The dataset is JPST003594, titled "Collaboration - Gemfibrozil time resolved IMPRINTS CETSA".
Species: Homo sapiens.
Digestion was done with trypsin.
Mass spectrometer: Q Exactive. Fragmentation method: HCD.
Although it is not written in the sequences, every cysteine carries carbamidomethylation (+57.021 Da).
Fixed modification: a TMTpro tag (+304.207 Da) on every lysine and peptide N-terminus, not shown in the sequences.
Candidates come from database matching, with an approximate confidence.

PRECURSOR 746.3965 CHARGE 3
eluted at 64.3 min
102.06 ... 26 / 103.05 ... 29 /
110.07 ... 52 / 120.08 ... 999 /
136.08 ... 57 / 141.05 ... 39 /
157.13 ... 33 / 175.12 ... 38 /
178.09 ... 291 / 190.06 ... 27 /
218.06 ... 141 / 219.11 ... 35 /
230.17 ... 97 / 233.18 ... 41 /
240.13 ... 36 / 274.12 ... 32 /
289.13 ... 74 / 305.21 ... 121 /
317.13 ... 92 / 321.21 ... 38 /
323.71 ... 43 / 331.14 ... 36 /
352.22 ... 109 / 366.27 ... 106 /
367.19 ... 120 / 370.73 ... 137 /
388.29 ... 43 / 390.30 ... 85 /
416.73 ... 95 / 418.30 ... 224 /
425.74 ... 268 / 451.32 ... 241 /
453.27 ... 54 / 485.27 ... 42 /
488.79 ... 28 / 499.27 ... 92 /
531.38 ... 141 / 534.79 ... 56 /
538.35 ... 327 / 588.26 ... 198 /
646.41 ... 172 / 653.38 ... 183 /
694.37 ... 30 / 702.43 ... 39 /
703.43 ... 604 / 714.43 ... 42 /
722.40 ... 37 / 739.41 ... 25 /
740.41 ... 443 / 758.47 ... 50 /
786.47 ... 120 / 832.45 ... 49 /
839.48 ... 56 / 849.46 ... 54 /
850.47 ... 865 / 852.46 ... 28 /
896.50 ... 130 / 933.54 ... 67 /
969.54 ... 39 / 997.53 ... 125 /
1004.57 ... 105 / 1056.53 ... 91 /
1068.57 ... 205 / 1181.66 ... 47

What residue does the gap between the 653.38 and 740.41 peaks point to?
The separation is 87.03, consistent with serine (S) at residue mass 87.03.

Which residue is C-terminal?
That is lysine (K).

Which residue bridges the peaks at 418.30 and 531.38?
Gap 113.08: leucine or isoleucine (L/I), residue mass 113.08.

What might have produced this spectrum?
ILDGM[Oxidation]FAICGVSDSK (0.99)

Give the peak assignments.
120.08 immonium F; 190.06 internal CG-CO; 218.06 internal CG; 219.11 internal FA; 274.12 internal IC; 305.21 intact tag; 317.13 internal CGV; 331.14 internal ICG; 390.30 a1; 418.30 b1; 451.32 y1; 531.38 b2; 538.35 y2; 646.41 b3; 653.38 y3; 703.43 b4; 722.40 y4-H2O; 740.41 y4; 786.47 b5-CH4SO; 832.45 b5-H2O; 839.48 y5; 850.47 b5; 896.50 y6; 933.54 b6-CH4SO; 969.54 a6; 997.53 b6; 1004.57 b7-CH4SO; 1056.53 y7; 1068.57 b7; 1181.66 b8

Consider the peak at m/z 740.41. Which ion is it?
m/z 740.41 is y4: the last 4 residues (SDSK), charge 1+.